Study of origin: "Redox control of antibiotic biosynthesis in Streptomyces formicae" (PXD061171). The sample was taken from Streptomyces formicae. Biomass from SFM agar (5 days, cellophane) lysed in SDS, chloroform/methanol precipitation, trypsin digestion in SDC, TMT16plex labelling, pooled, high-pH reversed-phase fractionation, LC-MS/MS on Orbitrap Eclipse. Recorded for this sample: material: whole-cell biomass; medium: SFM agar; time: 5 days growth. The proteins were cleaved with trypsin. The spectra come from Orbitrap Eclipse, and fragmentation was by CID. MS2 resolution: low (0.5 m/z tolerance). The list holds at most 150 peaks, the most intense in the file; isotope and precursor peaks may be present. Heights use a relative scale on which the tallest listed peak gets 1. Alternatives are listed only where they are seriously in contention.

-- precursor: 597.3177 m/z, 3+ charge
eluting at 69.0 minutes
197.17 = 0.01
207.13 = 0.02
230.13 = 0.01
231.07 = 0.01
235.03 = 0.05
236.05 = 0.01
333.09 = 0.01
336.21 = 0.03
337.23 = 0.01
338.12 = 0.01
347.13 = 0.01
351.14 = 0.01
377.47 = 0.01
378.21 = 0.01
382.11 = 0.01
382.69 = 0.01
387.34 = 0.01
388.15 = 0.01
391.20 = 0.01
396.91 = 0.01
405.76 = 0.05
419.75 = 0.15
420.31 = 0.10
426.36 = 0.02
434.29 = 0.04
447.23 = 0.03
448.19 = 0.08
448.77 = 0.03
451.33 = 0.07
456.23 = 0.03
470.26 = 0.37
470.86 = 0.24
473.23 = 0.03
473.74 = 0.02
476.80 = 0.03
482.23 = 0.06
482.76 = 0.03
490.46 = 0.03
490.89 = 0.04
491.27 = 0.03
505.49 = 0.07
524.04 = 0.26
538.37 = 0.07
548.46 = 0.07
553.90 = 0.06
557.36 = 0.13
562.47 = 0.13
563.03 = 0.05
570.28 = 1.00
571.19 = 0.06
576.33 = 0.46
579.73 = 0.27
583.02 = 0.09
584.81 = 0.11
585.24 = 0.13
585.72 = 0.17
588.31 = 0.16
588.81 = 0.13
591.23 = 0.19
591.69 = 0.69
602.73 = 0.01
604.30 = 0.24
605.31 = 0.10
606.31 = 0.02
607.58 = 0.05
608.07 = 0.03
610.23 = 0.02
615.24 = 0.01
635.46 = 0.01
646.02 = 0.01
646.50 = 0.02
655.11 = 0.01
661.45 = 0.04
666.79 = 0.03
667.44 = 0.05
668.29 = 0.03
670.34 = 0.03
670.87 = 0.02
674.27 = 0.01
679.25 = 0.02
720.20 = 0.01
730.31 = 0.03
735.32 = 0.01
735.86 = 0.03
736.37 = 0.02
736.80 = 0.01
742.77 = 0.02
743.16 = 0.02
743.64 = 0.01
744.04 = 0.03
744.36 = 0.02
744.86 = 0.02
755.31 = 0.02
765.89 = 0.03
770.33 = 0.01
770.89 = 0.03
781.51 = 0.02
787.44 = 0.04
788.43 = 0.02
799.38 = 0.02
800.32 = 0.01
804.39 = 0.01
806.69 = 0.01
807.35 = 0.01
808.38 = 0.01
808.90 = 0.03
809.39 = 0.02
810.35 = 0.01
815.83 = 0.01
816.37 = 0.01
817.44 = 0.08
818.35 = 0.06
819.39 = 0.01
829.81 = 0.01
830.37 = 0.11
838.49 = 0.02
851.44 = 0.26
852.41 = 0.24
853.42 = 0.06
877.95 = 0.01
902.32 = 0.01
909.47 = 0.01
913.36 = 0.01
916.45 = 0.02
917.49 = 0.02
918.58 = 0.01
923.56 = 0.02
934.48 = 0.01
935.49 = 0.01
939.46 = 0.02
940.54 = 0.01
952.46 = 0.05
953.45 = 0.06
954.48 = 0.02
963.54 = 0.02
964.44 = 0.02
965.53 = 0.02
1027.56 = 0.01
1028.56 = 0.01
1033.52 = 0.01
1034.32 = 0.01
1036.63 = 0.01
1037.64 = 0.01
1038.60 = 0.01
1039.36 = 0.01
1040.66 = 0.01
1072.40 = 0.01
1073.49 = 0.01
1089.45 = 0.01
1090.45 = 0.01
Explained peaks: y6 (851.44), y6++ (426.36), y7 +T (952.46), y7++ (476.80), b1 +(tmtpro)-E (434.29), b3 +AV (604.30), b5++ +PH (419.75), b6 +T (939.46), b6++ (470.26), b9++ +PVW (661.45), y5-H2O (736.37), y9-H2O++ (584.81), a3 (576.33), precursor-H2O+++ (591.69), b3 M+1 (605.31), b6 M+1 (940.54)
Rank 1: (tmtpro)-EAVPHTPVWFM(ox)R [98%]
Modified residues: a TMTpro tag on the N-terminus and oxidation on M11 | Molecular formula: C77[13C]7H125N19[15N]2O20S | Bond coverage: 5 of 11 | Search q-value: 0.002 | Taxon: Streptomyces formicae